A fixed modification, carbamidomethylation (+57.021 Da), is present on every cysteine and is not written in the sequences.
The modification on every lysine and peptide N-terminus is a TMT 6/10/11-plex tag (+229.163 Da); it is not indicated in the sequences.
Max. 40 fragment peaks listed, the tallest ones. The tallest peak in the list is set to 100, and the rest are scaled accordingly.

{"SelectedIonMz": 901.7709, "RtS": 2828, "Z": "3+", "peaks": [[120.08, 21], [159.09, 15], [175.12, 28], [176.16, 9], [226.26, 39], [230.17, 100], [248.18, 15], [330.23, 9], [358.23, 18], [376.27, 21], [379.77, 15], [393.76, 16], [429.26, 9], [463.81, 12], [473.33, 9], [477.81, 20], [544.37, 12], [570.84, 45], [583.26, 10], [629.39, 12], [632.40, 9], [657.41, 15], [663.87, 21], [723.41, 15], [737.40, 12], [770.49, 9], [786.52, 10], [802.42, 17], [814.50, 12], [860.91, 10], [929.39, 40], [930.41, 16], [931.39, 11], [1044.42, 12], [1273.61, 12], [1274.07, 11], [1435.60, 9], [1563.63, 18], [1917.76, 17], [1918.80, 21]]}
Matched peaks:
175.12 → y_1
583.26 → y_4
929.39 → y_7
1044.42 → y_8
1563.63 → y_12
1917.76 → y_16
358.23 → b_1
429.26 → b_2
786.52 → b_3
393.76 → b_3²⁺
477.81 → b_5²⁺
570.84 → b_7²⁺
663.87 → b_9²⁺
737.40 → b_10²⁺
330.23 → a_1
120.08 → F immonium
159.09 → W immonium
230.17 → intact tag
Best match: QAKPAADEGFWDCSVCTFR - almost certain, 99%
Share of listed intensity explained: 57%
Cleavages seen: 11 of 18
Species: Homo sapiens
Measured neutral mass: 2702.291 Da
Residues the ladder does not order: P4-A5, A6-D7, E8-G9, C13-V15, C16-F18

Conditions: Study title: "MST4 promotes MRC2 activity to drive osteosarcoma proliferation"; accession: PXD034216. Biological source: Homo sapiens. Recorded for this sample: strain: SaOS-2; material: osteosarcoma cells; tmt mix: MST4 overexpression and empty vector control, three replicates each. The proteins were cleaved with trypsin. Fragmentation by HCD; spectra measured on Orbitrap Fusion.